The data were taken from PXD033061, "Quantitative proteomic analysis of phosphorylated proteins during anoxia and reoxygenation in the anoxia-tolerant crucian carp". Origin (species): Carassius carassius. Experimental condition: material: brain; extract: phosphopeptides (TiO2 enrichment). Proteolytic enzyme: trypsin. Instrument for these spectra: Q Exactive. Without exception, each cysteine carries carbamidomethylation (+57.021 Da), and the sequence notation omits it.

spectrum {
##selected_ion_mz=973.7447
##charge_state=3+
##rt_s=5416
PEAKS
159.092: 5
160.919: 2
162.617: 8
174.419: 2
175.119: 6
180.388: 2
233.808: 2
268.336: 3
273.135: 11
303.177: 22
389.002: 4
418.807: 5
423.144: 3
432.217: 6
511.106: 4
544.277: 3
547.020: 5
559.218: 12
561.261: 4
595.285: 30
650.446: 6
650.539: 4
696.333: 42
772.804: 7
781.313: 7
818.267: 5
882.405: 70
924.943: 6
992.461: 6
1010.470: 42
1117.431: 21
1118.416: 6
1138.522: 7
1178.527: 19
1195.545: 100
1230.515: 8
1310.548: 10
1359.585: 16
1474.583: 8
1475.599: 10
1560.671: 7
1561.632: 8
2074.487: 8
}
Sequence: NWDDRSNNDLEDSYGQQWTYEQR, 99%
Modifications: none | Formula: C123H171N37O47 | Theoretical neutral mass: 2918.2128 Da | Precursor error: -0.2 ppm | Matched intensity: 79% | Cleavages seen: 14 of 22 | Observed mass: 2918.212 Da | Termini: one end was not made by the enzyme | Residues whose order the peaks leave open: N1-D9
Ions assigned:
| m/z | ion |
|---|---|
| 159.092 | immonium W |
| 175.119 | y1 |
| 273.135 | a2 |
| 303.177 | y2 |
| 432.217 | y3 |
| 559.218 | b9^2 |
| 595.285 | y4 |
| 696.333 | y5 |
| 772.804 | b13-17^2 |
| 781.313 | b13^2 |
| 882.405 | y6 |
| 992.461 | y7-18 |
| 1010.470 | y7 |
| 1117.431 | b9 |
| 1138.522 | y8 |
| 1178.527 | y9-17 |
| 1195.545 | y9 |
| 1230.515 | b10 |
| 1474.583 | b12 |
| 1475.599 | b12 M+1 |
| 1560.671 | y12 |